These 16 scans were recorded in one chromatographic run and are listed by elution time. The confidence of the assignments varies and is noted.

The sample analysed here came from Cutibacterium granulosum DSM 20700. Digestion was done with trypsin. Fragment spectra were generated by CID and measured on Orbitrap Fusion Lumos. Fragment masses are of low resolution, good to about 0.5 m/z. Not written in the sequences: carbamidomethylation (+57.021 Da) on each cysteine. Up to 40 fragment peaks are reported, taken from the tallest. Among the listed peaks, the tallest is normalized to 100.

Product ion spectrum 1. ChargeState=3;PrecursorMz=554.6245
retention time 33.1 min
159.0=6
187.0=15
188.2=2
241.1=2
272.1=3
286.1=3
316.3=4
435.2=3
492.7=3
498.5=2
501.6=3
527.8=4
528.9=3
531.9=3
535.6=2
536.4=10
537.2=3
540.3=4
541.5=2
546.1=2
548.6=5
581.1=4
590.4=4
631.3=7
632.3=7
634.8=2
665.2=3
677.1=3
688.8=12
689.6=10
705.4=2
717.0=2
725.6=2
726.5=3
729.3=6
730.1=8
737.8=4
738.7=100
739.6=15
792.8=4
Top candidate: SVVN[+0.9840]TSYQGNIHLTK (moderate, 65%)
Fragment annotation:
- a2, 159.0
- b2, 187.0
- b3, 286.1
- y10++, 581.1
- y11++, 631.3
- y12++, 688.8
- y13++, 738.7

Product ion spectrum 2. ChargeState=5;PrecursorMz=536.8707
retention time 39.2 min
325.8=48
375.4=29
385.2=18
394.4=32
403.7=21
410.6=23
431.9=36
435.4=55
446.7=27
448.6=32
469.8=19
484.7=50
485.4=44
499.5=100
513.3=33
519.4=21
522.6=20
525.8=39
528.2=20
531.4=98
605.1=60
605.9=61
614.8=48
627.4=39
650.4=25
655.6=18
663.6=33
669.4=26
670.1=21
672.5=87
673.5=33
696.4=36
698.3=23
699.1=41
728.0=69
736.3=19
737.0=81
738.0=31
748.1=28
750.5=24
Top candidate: VIADKHGVQLFEDCAQAHAASIN[+0.9840]GK (moderate, 80%)
Fragment annotation:
- b8++ or y12+++, 410.6
- y5, 519.4
- b10++, 531.4
- y12++, 614.8
- b12++, 669.4
- y13++, 672.5
- y14++, 737.0
- b21+++, 750.5

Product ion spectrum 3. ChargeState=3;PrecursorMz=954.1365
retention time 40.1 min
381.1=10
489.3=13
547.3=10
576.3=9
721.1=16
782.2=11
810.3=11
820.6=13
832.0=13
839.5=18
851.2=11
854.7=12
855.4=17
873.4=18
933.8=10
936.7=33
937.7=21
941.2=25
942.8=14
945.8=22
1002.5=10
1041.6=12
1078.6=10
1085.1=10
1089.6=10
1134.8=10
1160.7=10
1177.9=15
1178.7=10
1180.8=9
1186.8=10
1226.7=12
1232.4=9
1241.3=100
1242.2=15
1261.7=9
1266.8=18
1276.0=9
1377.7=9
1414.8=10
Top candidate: ENHPDVQINLHCHSTTGVTMVTLQK with an M+1 precursor (low, 55%) or ENHPDVQIN[+0.9840]LHCHSTTGVTMVTLQK (very low, 10%) or ENHPDVQINLHCHSTTGVTMVTLQ[+0.9840]K (very low, 5%)
Fragment annotation for the leading candidate:
- b3, 381.1
- y4, 489.3
- b5-NH3, 576.3
- y14++, 782.2
- y7 or b7, 820.6
- b16++, 942.8
- b10, 1160.7

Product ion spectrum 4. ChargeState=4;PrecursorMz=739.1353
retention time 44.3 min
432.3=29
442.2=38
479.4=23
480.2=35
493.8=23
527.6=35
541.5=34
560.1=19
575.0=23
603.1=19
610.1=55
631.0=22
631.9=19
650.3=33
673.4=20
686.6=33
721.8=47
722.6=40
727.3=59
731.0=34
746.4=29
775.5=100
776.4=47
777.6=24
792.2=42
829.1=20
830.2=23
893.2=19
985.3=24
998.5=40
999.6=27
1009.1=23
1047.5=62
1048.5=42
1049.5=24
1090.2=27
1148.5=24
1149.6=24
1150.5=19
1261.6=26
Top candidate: RGVEVPHPLISAN[+0.9840]AHIITPYHQTMDR (moderate, 70%)
Fragment annotation:
- b4, 442.2
- b9++, 493.8
- b15+++, 527.6
- b5, 541.5
- y9++, 575.0
- y5, 650.3
- b13++, 686.6
- b14++, 721.8
- y19+++, 727.3
- b7, 775.5
- b7 iso1, 776.4
- y13++, 792.2
- y17++, 985.3
- y8, 1047.5
- y8 iso1, 1048.5
- y19++, 1090.2
- y9, 1148.5
- y10, 1261.6

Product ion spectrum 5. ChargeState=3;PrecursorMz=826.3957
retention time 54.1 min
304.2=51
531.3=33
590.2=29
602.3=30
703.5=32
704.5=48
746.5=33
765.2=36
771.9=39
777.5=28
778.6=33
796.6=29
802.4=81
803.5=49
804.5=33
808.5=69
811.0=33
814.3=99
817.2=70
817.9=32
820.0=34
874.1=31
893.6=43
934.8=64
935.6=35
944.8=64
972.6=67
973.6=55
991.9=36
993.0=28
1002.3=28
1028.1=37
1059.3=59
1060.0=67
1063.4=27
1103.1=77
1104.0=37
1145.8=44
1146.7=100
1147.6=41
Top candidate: GQSSN[+0.9840]DTFPTAM[+15.9949]HIAVVTAINER with an M+1 precursor (low, 40%) or GQSSN[+0.9840]DTFPTAM[+15.9949]HIAVVTAIN[+0.9840]ER (very low, 35%) or GQ[+0.9840]SSN[+0.9840]DTFPTAM[+15.9949]HIAVVTAINER (very low, 5%)
From protein: Fumarate hydratase class II (fumC, U1FE75)
Fragment annotation for the leading candidate:
- y2, 304.2
- y4, 531.3
- b6, 590.2
- y5, 602.3
- y6, 703.5
- y14++, 771.9
- y7, 802.4
- y7 iso1, 803.5
- y15++, 820.0
- y16++, 893.6
- y9, 972.6
- y19++, 1059.3

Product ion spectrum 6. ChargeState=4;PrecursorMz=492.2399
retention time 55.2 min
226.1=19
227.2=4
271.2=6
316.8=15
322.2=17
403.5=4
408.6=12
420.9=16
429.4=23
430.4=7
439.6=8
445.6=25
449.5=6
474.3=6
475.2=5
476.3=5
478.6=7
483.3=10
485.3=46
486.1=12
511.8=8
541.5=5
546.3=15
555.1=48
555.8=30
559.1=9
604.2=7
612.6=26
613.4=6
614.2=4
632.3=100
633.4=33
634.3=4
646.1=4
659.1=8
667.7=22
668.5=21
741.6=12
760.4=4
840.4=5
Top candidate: HKPFFSN[+0.9840]YSPQFYFR (moderate, 65%)
Fragment annotation:
- y4++, 316.8
- y2, 322.2
- y6++, 429.4
- b11+++, 445.6
- y3, 485.3
- y3 iso1, 486.1
- b8++, 511.8
- b9-H2O++, 546.3
- b9++, 555.1
- y4, 632.3
- y4 iso1, 633.4
- b11++, 667.7
- b12++, 741.6
- y5, 760.4
- y6-NH3, 840.4

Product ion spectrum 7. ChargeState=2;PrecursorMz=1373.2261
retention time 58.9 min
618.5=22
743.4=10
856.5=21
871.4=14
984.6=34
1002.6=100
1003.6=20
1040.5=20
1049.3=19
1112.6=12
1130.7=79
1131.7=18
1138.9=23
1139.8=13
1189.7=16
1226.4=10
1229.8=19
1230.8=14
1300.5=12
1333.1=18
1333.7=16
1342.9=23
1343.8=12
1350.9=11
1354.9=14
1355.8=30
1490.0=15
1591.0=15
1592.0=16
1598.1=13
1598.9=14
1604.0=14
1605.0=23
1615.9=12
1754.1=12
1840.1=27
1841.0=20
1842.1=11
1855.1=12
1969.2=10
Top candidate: SYGLLDQNTYTFLVKPTAN[+0.9840]KTEIK (high, 95%)
Precursor mass error: +3.8 ppm
Explained intensity: 64%
From protein: Large ribosomal subunit protein uL23 (rplW, U1ETM8)
Residues the ladder does not order: S1-D6, T17-N19, K20-I23
Fragment annotation:
- y5, 618.5
- y9-H2O, 984.6
- y9, 1002.6
- y9 iso1, 1003.6
- y18++, 1049.3
- y10-H2O, 1112.6
- y10, 1130.7
- y10 iso1, 1131.7
- y11, 1229.8
- y11 iso1, 1230.8
- b23++, 1300.5
- y12, 1342.9
- y12 iso1, 1343.8
- y13, 1490.0
- y14, 1591.0
- y14 iso1, 1592.0
- b14-NH3, 1598.9
- b14, 1615.9
- y15, 1754.1
- b16, 1841.0
- b16 iso1, 1842.1
- y16, 1855.1
- y17, 1969.2

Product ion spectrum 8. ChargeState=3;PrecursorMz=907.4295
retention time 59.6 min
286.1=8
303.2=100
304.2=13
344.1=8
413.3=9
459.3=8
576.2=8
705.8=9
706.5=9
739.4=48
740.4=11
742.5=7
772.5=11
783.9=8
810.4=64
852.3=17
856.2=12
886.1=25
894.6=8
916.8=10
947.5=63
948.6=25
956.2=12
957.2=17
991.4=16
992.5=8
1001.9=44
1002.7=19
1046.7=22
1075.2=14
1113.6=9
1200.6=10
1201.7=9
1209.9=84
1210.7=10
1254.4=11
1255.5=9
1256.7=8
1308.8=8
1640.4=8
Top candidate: VLN[+0.9840]DEFGIEHGIM[+15.9949]TTVHAYTGDQR (very low, 35%)
Fragment annotation:
- y2, 303.2
- y5, 576.2
- y6, 739.4
- y6 iso1, 740.4
- y14++, 783.9
- y7, 810.4
- y15++, 852.3
- y16++, 916.8
- y8, 947.5
- y8 iso1, 948.6
- b17++, 956.2
- b18++, 991.4
- y18++, 1001.9
- y9, 1046.7
- y19++, 1075.2
- b22-H2O++, 1200.6
- b22++, 1209.9
- y22++, 1254.4

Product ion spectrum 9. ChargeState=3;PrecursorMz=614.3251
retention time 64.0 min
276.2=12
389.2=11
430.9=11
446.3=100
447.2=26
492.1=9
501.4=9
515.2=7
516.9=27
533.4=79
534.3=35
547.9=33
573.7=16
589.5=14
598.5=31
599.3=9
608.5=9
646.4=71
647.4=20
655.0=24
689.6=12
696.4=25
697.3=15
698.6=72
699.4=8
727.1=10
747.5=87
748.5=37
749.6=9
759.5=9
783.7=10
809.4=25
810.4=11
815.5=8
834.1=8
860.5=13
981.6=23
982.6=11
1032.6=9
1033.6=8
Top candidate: EHAMGGIIN[+0.9840]GITLSGLTR (high, 95%)
Precursor mass error: +1.2 ppm
Explained intensity: 91%
Residues the ladder does not order: E1-I7, N9-G10
Fragment annotation:
- y2, 276.2
- y3, 389.2
- y8++, 430.9
- y4, 446.3
- y4 iso1, 447.2
- y5-H2O, 515.2
- y10++, 516.9
- y5, 533.4
- y5 iso1, 534.3
- b11++, 547.9
- y11++, 573.7
- b12-H2O++, 589.5
- b12++, 598.5
- precursor-H2O+++, 608.5
- y6, 646.4
- y6 iso1, 647.4
- b13++, 655.0
- b14-H2O++, 689.6
- b7, 696.4
- b14++, 698.6
- b15++, 727.1
- y7, 747.5
- y7 iso1, 748.5
- b16++, 783.7
- b8, 809.4
- b8 iso1, 810.4
- b17++, 834.1
- y8, 860.5
- b10, 981.6
- b10 iso1, 982.6
- y10, 1032.6

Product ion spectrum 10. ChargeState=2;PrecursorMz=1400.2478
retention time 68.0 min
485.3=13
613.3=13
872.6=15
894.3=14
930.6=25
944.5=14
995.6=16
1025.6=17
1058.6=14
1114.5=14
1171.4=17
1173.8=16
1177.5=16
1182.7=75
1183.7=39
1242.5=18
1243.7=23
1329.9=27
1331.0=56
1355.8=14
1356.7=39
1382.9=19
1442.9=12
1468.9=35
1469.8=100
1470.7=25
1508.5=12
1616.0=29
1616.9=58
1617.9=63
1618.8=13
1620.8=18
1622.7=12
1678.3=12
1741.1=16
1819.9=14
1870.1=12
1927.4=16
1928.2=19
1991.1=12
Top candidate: GTTYHIAQAN[+0.9840]NALIFPGVGLGVIASNAK with an M+1 precursor (high, 85%)
Explained intensity: 52%
Residues the ladder does not order: G1-N10, N11-A12, P16-V18, G19-K28
Fragment annotation:
- b8 or y9, 872.6
- b10, 1058.6
- y13, 1182.7
- y13 iso1, 1183.7
- b12, 1243.7
- y14, 1329.9
- b13, 1356.7
- y15, 1442.9
- b14, 1469.8
- b14 iso1, 1470.7
- b15, 1616.9
- b15 iso1, 1617.9
- y18, 1741.1
- b18, 1870.1

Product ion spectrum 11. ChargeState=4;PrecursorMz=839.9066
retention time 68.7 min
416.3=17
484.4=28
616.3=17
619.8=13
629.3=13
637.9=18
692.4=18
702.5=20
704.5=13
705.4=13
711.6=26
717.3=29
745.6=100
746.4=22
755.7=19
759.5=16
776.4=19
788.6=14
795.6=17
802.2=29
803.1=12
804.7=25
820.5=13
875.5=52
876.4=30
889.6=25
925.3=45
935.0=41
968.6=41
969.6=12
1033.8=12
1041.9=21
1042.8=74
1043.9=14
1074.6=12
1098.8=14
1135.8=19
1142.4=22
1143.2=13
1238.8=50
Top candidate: AGVPHQ[+0.9840]INNAASLFSVFLGCEQPVHDYEGAK (very low, 30%) or AGVPHQIN[+0.9840]NAASLFSVFLGCEQPVHDYEGAK (very low, 25%) or AGVPHQINN[+0.9840]AASLFSVFLGCEQPVHDYEGAK (very low, 25%)
Fragment annotation for the leading candidate:
- b13++, 637.9
- b7, 704.5
- b14++, 711.6
- y13++, 745.6
- b16-H2O++, 795.6
- y14++ or y7-NH3, 802.2
- b16++, 804.7
- y15++, 875.5
- y16++, 925.3
- y17++, 968.6
- y18++, 1041.9
- b20++, 1042.8
- b11, 1074.6
- y19++ or b21-H2O++, 1098.8
- y20++, 1142.4

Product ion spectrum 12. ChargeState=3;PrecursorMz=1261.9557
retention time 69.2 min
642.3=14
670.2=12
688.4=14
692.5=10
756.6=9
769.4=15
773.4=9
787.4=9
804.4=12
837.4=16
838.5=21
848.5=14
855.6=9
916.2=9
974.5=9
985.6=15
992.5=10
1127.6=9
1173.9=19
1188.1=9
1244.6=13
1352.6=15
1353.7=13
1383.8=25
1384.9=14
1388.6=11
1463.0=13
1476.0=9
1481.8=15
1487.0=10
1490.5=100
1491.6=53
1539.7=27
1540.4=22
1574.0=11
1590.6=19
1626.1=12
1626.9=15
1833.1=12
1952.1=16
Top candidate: VFGNDATVGFAGSQGNFQLN[+0.9840]VFKPVMAHACLESIR with an M+1 precursor (moderate, 80%)
Fragment annotation:
- b7-NH3, 688.4
- y12++, 692.5
- y13++, 756.6
- b8-NH3, 787.4
- b8, 804.4
- y7, 848.5
- y8, 985.6
- b22-H2O++, 1127.6
- y20++, 1188.1
- y24++, 1352.6
- y12, 1383.8
- y12 iso1, 1384.9
- y25++, 1388.6
- y27++, 1490.5
- y28++, 1539.7
- y29++, 1590.6
- y30++, 1626.1

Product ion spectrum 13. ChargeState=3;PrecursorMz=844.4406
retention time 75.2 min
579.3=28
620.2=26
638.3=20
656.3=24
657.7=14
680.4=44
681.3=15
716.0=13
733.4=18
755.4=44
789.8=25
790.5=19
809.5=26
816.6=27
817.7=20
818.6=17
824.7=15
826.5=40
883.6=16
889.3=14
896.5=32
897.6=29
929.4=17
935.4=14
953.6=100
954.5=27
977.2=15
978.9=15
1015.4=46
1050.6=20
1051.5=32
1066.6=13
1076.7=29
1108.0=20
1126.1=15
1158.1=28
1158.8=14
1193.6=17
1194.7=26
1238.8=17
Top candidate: EAAN[+0.9840]GLVVGAGNALVQIGSETDFVAK (moderate, 80%)
Fragment annotation:
- y5, 579.3
- b7-H2O, 638.3
- b7, 656.3
- y6, 680.4
- y6 iso1, 681.3
- b16++, 733.4
- b8, 755.4
- y7 or b18-H2O++, 809.5
- b10, 883.6
- y18++, 889.3
- y8, 896.5
- y9, 953.6
- y9 iso1, 954.5
- b21++, 977.2
- y10, 1066.6
- b23++, 1108.0
- y11, 1194.7

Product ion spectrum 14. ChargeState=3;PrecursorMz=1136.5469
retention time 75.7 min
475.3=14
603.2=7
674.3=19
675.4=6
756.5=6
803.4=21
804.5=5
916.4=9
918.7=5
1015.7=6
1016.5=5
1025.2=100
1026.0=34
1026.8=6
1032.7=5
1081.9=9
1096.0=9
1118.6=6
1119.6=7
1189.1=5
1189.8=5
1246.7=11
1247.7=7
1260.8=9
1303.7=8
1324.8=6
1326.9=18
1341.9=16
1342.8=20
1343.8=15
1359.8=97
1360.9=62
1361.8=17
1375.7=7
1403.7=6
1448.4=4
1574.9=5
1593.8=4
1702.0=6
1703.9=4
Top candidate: TLVNTNIFQSQIPGGMLSN[+0.9840]MESQLEAQGAGDR (moderate, 65%) or TLVNTNIFQSQIPGGMLSNMESQ[+0.9840]LEAQGAGDR (very low, 15%)
Fragment annotation for the leading candidate:
- y5, 475.3
- y6, 603.2
- y7, 674.3
- y7 iso1, 675.4
- b7, 756.5
- y8, 803.4
- y8 iso1, 804.5
- y9, 916.4
- y20++, 1025.2
- y21++, 1081.9
- b10, 1118.6
- y23++, 1189.1
- b11 or b23++, 1246.7
- y12, 1260.8
- y25++, 1326.9
- b12-H2O, 1341.9
- b12-NH3, 1342.8
- b12-NH3 iso1, 1343.8
- b12, 1359.8
- b12 iso1, 1360.9
- y15, 1593.8
- b16, 1702.0

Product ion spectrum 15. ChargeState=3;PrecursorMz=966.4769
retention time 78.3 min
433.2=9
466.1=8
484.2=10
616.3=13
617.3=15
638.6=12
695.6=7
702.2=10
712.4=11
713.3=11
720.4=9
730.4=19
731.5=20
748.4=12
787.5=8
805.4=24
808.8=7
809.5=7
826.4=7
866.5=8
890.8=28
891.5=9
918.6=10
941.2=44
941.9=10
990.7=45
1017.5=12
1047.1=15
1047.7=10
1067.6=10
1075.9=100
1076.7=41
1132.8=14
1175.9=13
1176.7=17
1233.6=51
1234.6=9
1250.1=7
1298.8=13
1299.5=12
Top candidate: DSVMN[+0.9840]SIGIVTYLNDVIGHHN[+0.9840]GDLVGR (moderate, 65%) or DSVMN[+0.9840]SIGIVTYLN[+0.9840]DVIGHHNGDLVGR (very low, 5%)
Fragment annotation for the leading candidate:
- b4, 433.2
- y6, 616.3
- b6-H2O, 617.3
- y13++, 695.6
- a7, 720.4
- b7-H2O, 730.4
- y7, 731.5
- b7, 748.4
- b8-H2O, 787.5
- b8, 805.4
- y15++, 808.8
- y24+++, 866.5
- y16++, 890.8
- b9 or b17++, 918.6
- y17++, 941.2
- y18++, 990.7
- b10, 1017.5
- y19++, 1047.1
- y20++, 1075.9
- y22++, 1175.9
- y23++, 1233.6
- y24++, 1298.8

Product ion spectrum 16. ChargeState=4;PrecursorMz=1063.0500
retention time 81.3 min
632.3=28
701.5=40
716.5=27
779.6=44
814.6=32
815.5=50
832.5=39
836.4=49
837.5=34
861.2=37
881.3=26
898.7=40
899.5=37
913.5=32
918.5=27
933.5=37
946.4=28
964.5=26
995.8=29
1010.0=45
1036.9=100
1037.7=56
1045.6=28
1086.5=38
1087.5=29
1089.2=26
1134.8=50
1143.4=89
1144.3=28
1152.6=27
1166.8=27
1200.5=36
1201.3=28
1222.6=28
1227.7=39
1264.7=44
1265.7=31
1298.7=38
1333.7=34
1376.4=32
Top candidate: VFGNDVTVTFAAEAGQLELN[+0.9840]VM[+15.9949]EPALAQSLFESIHLLTR with an M+1 precursor (low, 60%) or VFGNDVTVTFAAEAGQLELNVM[+15.9949]EPALAQSLFESIHLLTR with an M+2 precursor (very low, 15%) or VFGNDVTVTFAAEAGQLELNVM[+15.9949]EPALAQ[+0.9840]SLFESIHLLTR with an M+1 precursor (very low, 10%)
From protein: Aspartate ammonia-lyase (aspA, U1EXG3)
Fragment annotation for the leading candidate:
- b6, 632.3
- b7-NH3, 716.5
- b8, 832.5
- y23+++, 881.3
- y16++, 898.7
- b9, 933.5
- y19++, 1086.5
- b21++, 1089.2
- y20++, 1143.4
- y21++, 1200.5
- b12, 1222.6
- y22++, 1264.7